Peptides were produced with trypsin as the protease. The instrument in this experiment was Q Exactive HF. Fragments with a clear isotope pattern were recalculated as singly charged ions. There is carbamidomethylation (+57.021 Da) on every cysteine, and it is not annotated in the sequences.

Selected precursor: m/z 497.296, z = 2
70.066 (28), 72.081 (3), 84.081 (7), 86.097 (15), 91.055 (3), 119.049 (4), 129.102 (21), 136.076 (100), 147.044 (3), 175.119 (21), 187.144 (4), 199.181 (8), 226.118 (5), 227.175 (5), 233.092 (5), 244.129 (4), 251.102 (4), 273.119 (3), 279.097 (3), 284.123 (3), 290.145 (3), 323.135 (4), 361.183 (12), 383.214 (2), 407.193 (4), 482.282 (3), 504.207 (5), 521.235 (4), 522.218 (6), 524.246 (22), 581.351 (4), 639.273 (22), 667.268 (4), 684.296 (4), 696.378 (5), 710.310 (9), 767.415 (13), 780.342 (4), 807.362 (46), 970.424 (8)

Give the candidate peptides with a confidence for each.
* LLADVVAHR	secure, 99%

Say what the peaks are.
175.12: y_1+ +R, 383.21: y_3+ +AH, 482.28: y_4+ +V, 581.35: y_5+ +V, 696.38: y_6+ +D, 767.42: y_7+ +A, 227.18: b_2+ +LL, 199.18: a_2+, 72.08: immonium V, 86.10: immonium L/I

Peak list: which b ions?
b2.

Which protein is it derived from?
Glycosyl transferase family 2 (NVIE_000880, A0A060HBW5), residues 304 to 312.